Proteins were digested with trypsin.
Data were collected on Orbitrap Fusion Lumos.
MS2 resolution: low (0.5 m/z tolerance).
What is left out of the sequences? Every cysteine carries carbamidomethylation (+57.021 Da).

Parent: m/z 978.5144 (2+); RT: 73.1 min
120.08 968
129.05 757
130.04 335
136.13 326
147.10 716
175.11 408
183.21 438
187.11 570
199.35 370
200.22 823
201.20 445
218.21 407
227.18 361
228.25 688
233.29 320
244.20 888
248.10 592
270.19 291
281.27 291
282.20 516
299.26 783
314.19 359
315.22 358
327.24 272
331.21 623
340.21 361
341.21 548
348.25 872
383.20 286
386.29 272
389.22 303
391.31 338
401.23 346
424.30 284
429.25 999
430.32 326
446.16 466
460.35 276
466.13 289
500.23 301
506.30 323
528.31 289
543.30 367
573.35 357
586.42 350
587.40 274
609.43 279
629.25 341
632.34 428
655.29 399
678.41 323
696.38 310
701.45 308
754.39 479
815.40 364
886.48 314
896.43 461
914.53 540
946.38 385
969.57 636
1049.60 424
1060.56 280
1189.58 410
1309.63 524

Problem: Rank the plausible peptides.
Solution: QVAFSNPYYANSALVIAK
Certainty: 99%
Other contenders: none close

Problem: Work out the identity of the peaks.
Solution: 120.08 [immonium F], 129.05 [y1-H2O], 136.13 [immonium Y], 147.10 [y1], 200.22 [a2 or y2-H2O], 218.21 [y2], 228.25 [b2], 281.27 [b3-H2O], 299.26 [b3], 331.21 [y3], 429.25 [b4-NH3], 446.16 [b4], 543.30 [y5], 629.25 [b6-H2O], 655.29 [y12^2+], 701.45 [y7], 815.40 [y8], 886.48 [y9], 914.53 [y17^2+], 969.57 [prec-H2O^2+], 1049.60 [y10], 1309.63 [y12]

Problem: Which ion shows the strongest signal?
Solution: You are looking at b4-NH3 at m/z 429.25, which corresponds to the first 4 residues (QVAF), charge 1+ after loss of ammonia.

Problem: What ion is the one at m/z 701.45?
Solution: The ion at m/z 701.45 is y7, corresponding to the last 7 residues (SALVIAK), charge 1+.

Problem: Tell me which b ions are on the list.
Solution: b2, b3 and b4.